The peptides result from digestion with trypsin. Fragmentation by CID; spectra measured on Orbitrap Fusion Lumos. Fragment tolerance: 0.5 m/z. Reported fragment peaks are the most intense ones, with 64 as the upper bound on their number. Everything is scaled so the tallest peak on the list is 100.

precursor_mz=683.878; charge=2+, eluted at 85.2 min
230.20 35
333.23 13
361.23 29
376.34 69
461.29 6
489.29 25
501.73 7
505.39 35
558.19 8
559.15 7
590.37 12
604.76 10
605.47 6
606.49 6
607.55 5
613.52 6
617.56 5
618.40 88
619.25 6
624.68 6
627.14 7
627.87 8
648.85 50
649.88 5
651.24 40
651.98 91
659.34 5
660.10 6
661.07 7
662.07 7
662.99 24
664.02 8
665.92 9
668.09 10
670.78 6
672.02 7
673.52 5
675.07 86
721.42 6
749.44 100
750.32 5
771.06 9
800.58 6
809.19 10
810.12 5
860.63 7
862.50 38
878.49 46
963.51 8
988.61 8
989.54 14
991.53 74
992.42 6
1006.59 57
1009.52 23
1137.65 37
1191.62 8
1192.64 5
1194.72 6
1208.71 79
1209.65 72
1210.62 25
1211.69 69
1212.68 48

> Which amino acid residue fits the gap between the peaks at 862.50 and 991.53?
Observed difference: 129.03. Matching residue: glutamate (E). Residue mass: 129.04.

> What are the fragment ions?
ion	m/z
y1 +K[TMT6plex]	376.34
y2 +E	505.39
y4 +ML	749.44
y5 +E	878.49
y6 +Q	1006.59
b1 +[TMT6plex]-M	361.23
b2 +Q	489.29
b5 +EML	862.50
b6 +E	991.53
y5-18	860.63
y6-18	988.61
y6-17	989.54
a1	333.23
a2	461.29
a3	590.37
a4	721.42
a6	963.51
b3 or y3	618.40
p-18^2	675.07
y4+i	750.32
b6+i	992.42

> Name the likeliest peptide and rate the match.
[TMT6plex]-MQEMLEK[TMT6plex]
Confidence: near certain, 99%

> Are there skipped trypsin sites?
The peptide contains none.